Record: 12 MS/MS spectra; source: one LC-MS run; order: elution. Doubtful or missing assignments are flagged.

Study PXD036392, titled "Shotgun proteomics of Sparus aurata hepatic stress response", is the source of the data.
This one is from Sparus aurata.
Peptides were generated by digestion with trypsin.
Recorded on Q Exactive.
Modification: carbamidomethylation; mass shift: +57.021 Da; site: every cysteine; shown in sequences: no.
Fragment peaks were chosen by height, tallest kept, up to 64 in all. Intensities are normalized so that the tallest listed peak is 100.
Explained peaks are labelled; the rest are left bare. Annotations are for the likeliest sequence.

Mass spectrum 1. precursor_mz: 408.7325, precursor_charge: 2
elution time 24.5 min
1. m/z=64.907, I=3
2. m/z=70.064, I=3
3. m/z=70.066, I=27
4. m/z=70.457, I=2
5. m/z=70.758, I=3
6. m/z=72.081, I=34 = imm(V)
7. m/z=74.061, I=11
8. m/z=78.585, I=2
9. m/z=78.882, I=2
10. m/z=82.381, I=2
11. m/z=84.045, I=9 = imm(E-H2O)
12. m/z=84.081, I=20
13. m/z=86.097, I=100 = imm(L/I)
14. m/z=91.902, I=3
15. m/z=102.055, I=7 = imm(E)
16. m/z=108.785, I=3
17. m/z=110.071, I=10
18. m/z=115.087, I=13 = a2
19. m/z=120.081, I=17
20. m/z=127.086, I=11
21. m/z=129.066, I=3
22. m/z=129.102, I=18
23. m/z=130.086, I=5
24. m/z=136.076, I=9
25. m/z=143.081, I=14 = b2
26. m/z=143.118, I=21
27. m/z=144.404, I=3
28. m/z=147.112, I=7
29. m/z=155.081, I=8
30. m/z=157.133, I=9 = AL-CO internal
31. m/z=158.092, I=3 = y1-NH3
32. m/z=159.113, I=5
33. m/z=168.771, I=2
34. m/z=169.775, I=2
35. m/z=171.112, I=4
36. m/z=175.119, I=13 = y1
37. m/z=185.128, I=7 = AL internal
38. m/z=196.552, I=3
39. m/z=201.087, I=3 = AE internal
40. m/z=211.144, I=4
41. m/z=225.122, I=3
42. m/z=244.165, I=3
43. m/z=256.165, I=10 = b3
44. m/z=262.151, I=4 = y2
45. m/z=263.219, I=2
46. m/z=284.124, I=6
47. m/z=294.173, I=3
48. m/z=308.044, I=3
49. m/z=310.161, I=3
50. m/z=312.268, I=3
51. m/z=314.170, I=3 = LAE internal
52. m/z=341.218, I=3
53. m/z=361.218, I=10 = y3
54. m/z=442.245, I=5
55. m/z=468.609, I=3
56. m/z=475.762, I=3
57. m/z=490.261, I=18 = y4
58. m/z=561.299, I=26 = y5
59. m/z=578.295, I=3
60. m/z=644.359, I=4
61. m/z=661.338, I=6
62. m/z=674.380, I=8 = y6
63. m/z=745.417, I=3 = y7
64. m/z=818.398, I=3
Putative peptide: AALAEVSR
Posterior probability: 99%

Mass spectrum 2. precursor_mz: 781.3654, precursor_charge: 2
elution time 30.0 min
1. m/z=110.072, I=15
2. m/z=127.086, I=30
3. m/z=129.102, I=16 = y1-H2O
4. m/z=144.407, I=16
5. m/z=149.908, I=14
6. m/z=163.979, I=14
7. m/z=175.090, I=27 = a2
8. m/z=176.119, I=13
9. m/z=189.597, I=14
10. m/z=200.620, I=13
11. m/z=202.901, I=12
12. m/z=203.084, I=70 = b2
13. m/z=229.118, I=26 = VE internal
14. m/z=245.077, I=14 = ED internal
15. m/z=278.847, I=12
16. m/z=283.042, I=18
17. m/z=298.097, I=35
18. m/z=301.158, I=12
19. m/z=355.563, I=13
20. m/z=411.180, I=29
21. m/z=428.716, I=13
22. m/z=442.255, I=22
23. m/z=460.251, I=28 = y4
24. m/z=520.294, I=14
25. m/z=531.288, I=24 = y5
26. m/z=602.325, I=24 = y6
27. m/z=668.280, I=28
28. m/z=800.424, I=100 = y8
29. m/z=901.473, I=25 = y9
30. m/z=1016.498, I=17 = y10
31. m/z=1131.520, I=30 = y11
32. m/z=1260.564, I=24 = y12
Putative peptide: AMVEDDTPTAAANQK
Posterior probability: 99%

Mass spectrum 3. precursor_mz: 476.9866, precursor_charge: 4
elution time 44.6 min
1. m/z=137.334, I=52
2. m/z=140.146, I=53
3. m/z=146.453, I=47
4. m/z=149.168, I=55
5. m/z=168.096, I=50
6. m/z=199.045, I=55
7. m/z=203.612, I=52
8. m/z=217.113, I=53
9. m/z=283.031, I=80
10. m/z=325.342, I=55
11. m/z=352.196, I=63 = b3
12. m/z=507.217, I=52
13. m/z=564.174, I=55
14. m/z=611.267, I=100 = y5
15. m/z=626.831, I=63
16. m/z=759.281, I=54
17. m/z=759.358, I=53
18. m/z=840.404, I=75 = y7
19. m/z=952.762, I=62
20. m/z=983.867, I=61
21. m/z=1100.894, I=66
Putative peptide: TLHQEILDDTKGDYEK
Posterior probability: 60%
Runners-up: other [40%]

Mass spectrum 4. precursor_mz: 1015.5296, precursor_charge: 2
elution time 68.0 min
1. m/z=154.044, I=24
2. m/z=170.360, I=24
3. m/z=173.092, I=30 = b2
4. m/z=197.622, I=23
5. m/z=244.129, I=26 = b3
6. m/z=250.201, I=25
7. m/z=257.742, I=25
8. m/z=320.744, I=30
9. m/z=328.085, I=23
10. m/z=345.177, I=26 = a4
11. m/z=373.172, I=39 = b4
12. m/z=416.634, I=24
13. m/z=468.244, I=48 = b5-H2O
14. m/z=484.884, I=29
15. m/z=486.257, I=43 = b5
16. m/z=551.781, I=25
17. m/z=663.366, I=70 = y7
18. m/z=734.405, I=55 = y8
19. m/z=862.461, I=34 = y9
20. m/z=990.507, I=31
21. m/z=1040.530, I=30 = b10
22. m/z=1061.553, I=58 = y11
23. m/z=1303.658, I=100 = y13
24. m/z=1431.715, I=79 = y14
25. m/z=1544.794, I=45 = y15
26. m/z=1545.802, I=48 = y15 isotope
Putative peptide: TAAELLQNQAQQAGGSTTLK
Posterior probability: 99%

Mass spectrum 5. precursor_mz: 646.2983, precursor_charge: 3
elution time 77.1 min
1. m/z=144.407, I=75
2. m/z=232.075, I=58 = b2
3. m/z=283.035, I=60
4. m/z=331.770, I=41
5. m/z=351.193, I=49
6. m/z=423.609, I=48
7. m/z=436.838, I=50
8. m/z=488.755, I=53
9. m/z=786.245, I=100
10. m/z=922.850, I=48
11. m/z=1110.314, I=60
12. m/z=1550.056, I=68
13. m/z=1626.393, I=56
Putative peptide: ACVNEYLSWQHM[Oxidation]NLR
Posterior probability: 60%
Runners-up: other [40%]

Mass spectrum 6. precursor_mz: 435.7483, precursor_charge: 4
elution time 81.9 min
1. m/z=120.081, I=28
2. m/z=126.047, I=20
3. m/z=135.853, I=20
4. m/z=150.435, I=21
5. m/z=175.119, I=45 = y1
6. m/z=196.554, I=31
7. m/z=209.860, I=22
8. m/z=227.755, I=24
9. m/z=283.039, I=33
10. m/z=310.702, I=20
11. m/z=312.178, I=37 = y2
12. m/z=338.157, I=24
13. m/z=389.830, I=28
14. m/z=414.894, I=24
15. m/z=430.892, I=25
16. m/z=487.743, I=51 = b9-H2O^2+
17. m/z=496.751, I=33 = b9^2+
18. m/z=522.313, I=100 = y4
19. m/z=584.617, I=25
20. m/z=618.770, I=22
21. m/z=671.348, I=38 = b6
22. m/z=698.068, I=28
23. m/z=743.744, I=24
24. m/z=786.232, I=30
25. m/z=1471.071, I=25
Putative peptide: HGSIIYHPSILPLHR
Posterior probability: 90%

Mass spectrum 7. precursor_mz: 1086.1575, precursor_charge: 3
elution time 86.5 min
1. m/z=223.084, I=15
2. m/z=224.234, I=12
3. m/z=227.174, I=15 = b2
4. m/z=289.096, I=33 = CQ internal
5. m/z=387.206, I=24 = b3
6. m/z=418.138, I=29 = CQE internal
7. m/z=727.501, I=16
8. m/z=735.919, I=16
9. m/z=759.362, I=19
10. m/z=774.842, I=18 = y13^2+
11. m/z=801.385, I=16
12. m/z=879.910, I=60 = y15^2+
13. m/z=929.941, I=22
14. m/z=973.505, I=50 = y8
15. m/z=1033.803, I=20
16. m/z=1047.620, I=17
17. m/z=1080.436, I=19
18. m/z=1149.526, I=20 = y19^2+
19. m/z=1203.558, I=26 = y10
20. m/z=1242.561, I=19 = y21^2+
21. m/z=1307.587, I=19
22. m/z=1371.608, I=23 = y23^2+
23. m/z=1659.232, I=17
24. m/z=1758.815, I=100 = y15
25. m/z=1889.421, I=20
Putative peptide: LLCQEEGEYYNVPISEEDDGNEELRQK
Posterior probability: 90%

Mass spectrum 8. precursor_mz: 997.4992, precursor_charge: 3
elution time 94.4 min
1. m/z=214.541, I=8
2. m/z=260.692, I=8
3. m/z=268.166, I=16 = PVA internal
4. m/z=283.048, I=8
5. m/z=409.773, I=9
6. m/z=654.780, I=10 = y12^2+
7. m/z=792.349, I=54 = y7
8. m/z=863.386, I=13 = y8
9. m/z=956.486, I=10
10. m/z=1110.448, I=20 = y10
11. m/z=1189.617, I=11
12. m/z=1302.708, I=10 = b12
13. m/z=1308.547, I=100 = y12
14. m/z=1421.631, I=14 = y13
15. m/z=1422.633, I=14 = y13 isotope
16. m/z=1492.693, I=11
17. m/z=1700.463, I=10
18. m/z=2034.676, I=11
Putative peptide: LSKPATLNSYVQPVALPTSCAPAGTMCR
Posterior probability: 90%

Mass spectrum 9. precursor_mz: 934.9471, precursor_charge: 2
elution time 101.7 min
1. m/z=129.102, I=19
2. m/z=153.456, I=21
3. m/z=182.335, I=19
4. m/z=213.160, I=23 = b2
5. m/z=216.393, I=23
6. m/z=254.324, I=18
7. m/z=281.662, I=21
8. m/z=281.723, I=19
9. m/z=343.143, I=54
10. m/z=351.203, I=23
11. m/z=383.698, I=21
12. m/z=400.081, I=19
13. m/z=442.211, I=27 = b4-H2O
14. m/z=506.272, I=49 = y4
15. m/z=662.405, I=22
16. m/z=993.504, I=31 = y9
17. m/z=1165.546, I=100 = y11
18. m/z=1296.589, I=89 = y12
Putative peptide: VLCSIMGDTSLGEPYAR
Posterior probability: 90%

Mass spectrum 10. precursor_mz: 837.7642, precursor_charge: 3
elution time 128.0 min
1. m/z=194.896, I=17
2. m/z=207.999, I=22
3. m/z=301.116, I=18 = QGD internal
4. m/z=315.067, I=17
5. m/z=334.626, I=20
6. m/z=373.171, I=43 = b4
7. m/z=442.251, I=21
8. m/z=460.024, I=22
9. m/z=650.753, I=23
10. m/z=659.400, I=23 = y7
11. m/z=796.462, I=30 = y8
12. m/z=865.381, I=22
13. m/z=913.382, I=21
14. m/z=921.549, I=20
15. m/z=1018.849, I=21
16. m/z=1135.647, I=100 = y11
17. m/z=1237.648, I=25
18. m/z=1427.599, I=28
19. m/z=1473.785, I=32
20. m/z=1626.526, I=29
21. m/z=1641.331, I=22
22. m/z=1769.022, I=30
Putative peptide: ISGDINQGDFSELPELHALSAGLK
Posterior probability: 60%
Runners-up: other [40%]

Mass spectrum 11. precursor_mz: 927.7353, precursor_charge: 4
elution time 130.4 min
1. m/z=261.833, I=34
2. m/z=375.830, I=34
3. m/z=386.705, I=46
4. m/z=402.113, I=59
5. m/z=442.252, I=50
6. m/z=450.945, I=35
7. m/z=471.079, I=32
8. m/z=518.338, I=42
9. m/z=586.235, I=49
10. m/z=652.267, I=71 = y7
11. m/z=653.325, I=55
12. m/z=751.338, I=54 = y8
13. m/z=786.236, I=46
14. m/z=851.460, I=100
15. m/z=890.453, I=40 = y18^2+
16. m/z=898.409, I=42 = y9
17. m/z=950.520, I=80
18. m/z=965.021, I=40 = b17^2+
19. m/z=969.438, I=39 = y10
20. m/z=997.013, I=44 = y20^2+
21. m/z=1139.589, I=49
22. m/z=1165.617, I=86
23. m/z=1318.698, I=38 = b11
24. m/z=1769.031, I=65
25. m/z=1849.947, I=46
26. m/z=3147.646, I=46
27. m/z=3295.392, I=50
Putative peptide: FTYPTRPDIQVLNGLNVSVKPGQTLAFVGSSGCGK
Posterior probability: 60%
Runners-up: other [40%]

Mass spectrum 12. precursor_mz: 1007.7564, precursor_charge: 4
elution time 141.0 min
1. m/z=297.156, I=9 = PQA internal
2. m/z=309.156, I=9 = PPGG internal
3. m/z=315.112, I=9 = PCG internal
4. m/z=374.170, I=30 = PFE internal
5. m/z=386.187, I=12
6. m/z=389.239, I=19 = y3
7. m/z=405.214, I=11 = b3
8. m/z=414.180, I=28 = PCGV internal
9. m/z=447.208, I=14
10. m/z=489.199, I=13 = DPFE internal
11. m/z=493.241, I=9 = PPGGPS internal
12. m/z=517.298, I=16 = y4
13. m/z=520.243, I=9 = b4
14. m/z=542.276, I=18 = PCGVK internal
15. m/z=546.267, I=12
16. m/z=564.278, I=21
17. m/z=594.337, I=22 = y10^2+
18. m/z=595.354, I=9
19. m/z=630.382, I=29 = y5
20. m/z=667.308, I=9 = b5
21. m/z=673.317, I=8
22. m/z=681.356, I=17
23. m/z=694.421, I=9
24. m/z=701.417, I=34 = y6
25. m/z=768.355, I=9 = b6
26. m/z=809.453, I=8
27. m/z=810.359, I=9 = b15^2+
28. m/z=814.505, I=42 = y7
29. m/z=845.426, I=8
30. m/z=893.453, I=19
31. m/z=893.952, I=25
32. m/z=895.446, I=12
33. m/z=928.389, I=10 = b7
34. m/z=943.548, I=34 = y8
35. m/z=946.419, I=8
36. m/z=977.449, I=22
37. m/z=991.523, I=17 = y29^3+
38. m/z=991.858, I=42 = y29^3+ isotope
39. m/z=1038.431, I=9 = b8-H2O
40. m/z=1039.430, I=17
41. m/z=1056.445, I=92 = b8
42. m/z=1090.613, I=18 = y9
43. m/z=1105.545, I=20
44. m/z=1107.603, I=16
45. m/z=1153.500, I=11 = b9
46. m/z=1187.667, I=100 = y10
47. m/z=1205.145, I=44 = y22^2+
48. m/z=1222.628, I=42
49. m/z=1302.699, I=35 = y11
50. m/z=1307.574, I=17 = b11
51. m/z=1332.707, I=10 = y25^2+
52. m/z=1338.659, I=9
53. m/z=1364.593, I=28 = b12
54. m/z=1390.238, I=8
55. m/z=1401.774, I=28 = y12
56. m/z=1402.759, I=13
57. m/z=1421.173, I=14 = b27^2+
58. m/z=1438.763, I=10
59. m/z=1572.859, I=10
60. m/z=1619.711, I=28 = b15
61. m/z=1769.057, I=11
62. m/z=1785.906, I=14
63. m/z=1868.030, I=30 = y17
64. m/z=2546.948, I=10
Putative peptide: FKEDFTCQPPGGPSAPCGVKPQAGIVDPFELALQLEK
Posterior probability: 99%